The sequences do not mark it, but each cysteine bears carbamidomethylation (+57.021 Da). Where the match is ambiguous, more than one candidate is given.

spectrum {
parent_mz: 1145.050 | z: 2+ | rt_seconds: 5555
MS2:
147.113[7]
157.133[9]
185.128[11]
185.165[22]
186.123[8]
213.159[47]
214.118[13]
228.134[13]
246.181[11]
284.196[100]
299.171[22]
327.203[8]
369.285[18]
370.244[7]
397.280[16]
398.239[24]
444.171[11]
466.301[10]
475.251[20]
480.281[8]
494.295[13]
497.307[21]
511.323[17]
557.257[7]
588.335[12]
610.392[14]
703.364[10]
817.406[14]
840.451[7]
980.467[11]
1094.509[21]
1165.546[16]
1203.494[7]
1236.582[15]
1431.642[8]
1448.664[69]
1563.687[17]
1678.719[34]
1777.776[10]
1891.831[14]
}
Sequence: VIAINVDDPDAANYNDINDVK via the M+1 peak
Certainty: 90%
Formula: C98H154N26O37
Calculated monoisotopic mass: 2287.0968 Da
From protein: Inorganic pyrophosphatase (PPA1, Q15181)
Protein positions: 156-176
Organism: Homo sapiens
Measured neutral mass: 2288.085 Da (M+1 peak)
Annotation:
y1: 147.113
y2: 246.181
y4: 475.251
y5: 588.335
y6: 703.364
y7: 817.406
y8: 980.467
y9: 1094.509
y10: 1165.546
y11: 1236.582
y13: 1448.664
y14: 1563.687
y15: 1678.719
y16: 1777.776
y17: 1891.831
b2: 213.159
b3: 284.196
b4: 397.280
b5: 511.323
b6: 610.392
b8: 840.451
y13-NH3: 1431.642
b5-NH3: 494.295
a2: 185.165
a4: 369.285
internal-IA-CO: 157.133
internal-IA: 185.128
internal-NV-CO: 186.123
internal-NV: 214.118
internal-IN: 228.134
internal-AIN: 299.171
internal-INV: 327.203
internal-AINV: 398.239
internal-NVDD: 444.171

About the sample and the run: Sample from Homo sapiens. Conditions of this sample: material: cells. Digestion: trypsin. Fragmentation = HCD.